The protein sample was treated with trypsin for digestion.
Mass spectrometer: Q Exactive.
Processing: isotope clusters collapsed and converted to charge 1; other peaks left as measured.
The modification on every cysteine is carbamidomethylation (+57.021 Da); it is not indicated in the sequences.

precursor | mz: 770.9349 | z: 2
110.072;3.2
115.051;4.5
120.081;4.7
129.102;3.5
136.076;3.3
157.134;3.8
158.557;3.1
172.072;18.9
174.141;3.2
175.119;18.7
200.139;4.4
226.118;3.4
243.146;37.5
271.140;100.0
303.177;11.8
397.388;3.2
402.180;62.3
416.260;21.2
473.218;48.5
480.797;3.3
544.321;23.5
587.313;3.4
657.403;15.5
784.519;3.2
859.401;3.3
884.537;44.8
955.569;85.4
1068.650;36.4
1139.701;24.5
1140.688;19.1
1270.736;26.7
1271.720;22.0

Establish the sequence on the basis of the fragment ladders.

Precursor record: m/z 770.9349 | charge 2+ | neutral mass 1539.855 Da.

y-ion series, C-terminus onward, starting at 19.018 (water plus a proton):
y1 175.119: +156.101 = R
y2 303.177: +128.058 = Q
y3 416.260: +113.083 = L/I
y4 544.321: +128.061 = Q
y5 657.403: +113.082 = L/I
y7 884.537: +227.134 = possibly A + R, or L/I + N, or Q + V
y8 955.569: +71.032 = A
y9 1068.650: +113.081 = L/I
y10 1139.701: +71.051 = A
y11 1270.736: +131.035 = M
Remaining mass between the last y ion and MH+: 270.13 = possibly N + R

Beginning at a proton (1.007), read the b ions from the N-terminus:
b ion 115.051: +114.044 = a gap consistent with N, or G + G
b ion 172.072: +57.021 = G
b ion 271.140: +99.068 = V
b ion 402.180: +131.040 = M
b ion 473.218: +71.038 = A

Sequence with mass gaps: [114.044 Da]GVMALA[227.134 Da]LQLQR. L is written for L/I.

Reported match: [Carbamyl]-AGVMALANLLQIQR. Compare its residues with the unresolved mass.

Gap 114.044 -> [Carbamyl]-A (114.043)
Gap 227.134 -> NL (227.127)
Its calculated mass is 1539.856 Da, and the precursor gives 1539.855.

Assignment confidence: fairly high
Ion assignments: 115.051 = b1, 172.072 = b2, 175.119 = y1, 243.146 = a3, 271.140 = b3, 303.177 = y2, 402.180 = b4, 416.260 = y3, 473.218 = b5, 544.321 = y4, 657.403 = y5, 884.537 = y7, 955.569 = y8, 1068.650 = y9, 1139.701 = y10, 1270.736 = y11